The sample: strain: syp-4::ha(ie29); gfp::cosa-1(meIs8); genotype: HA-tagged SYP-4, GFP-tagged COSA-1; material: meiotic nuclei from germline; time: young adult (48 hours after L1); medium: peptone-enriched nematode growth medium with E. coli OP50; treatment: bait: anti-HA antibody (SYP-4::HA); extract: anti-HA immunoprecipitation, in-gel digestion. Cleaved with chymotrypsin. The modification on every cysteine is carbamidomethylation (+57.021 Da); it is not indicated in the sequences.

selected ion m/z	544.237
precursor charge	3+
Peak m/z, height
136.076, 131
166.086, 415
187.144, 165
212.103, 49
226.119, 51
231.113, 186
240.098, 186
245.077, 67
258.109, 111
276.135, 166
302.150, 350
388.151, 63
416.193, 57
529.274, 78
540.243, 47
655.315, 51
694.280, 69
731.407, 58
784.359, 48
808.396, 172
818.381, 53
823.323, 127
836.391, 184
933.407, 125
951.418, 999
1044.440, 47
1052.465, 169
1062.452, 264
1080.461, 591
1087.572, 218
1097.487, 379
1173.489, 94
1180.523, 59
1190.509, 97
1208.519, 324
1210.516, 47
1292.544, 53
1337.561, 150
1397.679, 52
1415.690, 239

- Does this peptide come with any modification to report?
  No, none to report.

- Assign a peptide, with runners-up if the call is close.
  1. KERDGSYDEQEQF, probability 95%

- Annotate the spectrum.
  imm Y	136.076
y1	166.086
int(EQ-18)	240.098
int(DE)	245.077
int(EQ)	258.109
y2-18	276.135
b4	529.274
b6-18	655.315
a7	808.396
b7-18	818.381
b7	836.391
b8-18	933.407
b8	951.418
a9	1052.465
b9-18	1062.452
b9	1080.461
a10	1180.523
b10-18	1190.509
b10	1208.519
b11	1337.561

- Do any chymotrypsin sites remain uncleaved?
  1 left uncut: after Y7.

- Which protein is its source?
  Sun domain-containing protein 1 (sun-1, Q20924), residues 390 to 402.

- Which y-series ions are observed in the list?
  y1.